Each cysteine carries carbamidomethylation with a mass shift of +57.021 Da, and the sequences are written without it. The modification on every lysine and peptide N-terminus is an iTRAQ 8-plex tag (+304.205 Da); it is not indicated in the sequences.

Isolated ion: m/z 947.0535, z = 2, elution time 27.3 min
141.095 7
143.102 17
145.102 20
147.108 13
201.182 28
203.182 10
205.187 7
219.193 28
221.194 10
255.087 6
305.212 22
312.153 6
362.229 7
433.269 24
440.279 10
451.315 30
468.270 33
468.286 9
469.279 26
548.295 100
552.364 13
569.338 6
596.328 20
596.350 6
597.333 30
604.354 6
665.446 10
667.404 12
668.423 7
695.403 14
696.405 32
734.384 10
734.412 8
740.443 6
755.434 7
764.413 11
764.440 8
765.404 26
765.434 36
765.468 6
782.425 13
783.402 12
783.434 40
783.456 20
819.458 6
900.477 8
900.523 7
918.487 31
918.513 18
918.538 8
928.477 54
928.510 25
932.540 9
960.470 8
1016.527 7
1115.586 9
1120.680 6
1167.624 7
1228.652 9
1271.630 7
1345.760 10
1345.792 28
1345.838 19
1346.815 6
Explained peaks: [(451.32, "y1"), (552.36, "y2"), (665.45, "y3"), (1345.79, "y9"), (433.27, "b1"), (548.30, "b2"), (1228.65, "b8"), (305.21, "tag ion")]
Candidates, best first: {"QDPQGWVILTK": 0.99}
Formula: C73[13C]14H141N21[15N]2O23; Monoisotopic mass: 1892.0981 Da; Error: -3.0 ppm; Matched intensity: 22%; Bonds covered: 5 of 10

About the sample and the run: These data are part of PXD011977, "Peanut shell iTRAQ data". Sample species: Arachis hypogaea. Conditions of this sample: run type: fraction series; material: shell; extract: high-pH reversed-phase peptide fraction; itraq channels: mixed treatment conditions. enzyme=trypsin. The mass spectrometer used for acquisition was TripleTOF 5600.